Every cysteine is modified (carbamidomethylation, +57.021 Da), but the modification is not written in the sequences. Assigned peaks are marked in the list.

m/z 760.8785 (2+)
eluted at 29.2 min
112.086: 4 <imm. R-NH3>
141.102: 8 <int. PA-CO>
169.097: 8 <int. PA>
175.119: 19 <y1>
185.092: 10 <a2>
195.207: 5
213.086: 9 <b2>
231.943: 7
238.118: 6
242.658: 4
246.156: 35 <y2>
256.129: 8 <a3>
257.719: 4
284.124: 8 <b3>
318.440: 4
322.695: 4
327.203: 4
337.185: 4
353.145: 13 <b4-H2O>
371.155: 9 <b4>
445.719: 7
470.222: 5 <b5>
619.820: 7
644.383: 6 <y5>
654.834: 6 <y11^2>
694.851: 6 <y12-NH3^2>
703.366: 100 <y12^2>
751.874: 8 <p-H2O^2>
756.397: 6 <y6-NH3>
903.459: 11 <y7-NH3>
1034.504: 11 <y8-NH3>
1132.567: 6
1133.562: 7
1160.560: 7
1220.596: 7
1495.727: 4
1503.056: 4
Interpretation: DPASVMFELREAR (99%)
Error: -1.9 ppm | Protein's organism: Phaeodactylum tricornutum | Measured neutral mass: 1519.742 Da | Order taken from the database: M6-E8, L9-E11

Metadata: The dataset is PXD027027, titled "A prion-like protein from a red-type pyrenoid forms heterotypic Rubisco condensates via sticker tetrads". This sample is of Phaeodactylum tricornutum CCAP 1055/1 origin. Recorded for this sample: strain: CCAP 1055/1; material: cells, soluble lysate fraction; extract: anti-Rubisco co-immunoprecipitation. Cleavage enzyme: trypsin. Fragmentation: HCD; instrument: Q Exactive.